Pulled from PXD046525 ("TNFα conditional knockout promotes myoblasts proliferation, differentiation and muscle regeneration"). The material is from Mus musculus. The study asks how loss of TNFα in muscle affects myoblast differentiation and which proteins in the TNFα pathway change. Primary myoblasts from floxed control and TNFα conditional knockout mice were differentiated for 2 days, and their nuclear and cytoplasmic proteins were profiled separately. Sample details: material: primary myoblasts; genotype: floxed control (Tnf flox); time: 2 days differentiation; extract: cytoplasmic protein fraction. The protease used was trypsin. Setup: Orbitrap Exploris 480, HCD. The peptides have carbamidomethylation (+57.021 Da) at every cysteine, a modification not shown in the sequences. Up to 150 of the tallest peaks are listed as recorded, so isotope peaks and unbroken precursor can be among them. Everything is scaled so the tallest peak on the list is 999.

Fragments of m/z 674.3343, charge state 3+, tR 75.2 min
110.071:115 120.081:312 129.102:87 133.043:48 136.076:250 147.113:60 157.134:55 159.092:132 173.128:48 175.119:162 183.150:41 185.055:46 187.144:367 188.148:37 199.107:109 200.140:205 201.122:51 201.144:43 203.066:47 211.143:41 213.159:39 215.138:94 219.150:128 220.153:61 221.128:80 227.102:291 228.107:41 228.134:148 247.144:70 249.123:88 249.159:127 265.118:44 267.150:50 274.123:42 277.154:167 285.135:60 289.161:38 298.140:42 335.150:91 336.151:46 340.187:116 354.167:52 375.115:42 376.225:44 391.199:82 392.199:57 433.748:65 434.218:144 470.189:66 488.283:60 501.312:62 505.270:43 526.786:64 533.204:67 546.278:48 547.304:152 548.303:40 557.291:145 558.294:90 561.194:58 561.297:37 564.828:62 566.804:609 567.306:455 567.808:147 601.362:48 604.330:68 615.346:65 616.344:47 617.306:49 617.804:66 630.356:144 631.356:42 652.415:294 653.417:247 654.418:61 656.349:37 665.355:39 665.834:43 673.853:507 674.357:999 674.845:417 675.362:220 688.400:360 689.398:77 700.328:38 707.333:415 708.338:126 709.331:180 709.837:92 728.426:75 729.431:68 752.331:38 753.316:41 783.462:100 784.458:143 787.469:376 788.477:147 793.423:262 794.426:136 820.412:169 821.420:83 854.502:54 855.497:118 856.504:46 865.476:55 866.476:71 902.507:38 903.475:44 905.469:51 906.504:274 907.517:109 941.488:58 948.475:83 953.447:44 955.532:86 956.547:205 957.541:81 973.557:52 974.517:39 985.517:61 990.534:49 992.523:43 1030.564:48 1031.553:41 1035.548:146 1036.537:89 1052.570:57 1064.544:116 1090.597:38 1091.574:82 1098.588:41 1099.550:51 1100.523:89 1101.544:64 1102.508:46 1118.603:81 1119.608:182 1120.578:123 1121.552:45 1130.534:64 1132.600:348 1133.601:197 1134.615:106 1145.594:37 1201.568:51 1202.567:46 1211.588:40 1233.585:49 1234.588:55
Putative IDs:
  YLVVEPAEGDGALCLVCR, 0.99
Chemical formula: C87H141N23O28S2
Calculated mass: 2019.9758 Da
Intensity explained: 16%
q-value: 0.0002
Protein match: EPM2A-interacting protein 1 (Epm2aip1, Q8VEH5)
Position in protein: 26-43
Measured neutral mass: 2019.981 Da
Residues whose order the peaks leave open: Y1-L2, V4-E5, P6-D10
Peak identities:
175.119  y1
335.150  y2
434.218  y3
547.304  y4
707.333  y5
354.167  y5(2+)
820.412  y6
948.475  y8
709.331  y13(2+)
277.154  b2
376.225  b3
604.330  b5
1130.534  b11
1201.568  b12
1102.508  y10-H2O
700.328  y13-H2O(2+)
249.159  a2
133.043  C(cam) immonium
136.076  Y immonium
336.151  y2 13C
548.303  y4 13C
708.338  y5 13C
709.837  y13(2+) 13C
821.420  y6 13C
1202.567  b12 13C